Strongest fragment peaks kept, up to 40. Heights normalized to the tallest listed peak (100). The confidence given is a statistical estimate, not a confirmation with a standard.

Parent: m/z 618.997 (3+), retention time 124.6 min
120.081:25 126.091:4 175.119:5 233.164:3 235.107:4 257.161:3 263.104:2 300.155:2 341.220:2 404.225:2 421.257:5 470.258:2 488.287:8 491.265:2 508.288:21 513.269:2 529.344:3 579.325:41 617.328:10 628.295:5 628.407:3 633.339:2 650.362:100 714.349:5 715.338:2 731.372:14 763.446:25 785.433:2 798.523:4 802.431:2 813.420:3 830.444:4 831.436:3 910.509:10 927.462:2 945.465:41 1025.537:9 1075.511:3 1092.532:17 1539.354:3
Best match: [Acetyl]-FGIKENVDFIAASFVR
How sure: 0.65
Not ruled out: FGIK[Acetyl]ENVDFIAASFVR (confidence 0.20); anything else (confidence 0.15)
The site of the modification is ambiguous.
Peak annotations for the first candidate: 120.081: F immonium, 175.119: y1, 235.107: int(SF), 257.161: y2-NH3, 263.104: int(DF), 404.225: y3-NH3, 421.257: y3, 488.287: b4, 491.265: y4-NH3, 508.288: y4, 513.269: y9 2+, 579.325: y5, 617.328: b5, 633.339: y6-NH3, 650.362: y6, 714.349: b6-NH3, 731.372: b6, 763.446: y7, 813.420: b7-NH3, 830.444: b7, 910.509: y8, 927.462: b8-H2O, 945.465: b8, 1025.537: y9, 1075.511: b9-NH3, 1092.532: b9

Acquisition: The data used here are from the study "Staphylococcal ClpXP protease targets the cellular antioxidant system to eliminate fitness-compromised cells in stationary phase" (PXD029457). The sample was prepared from Staphylococcus aureus. For digestion, trypsin was used. Analysis was carried out on Orbitrap Fusion Lumos.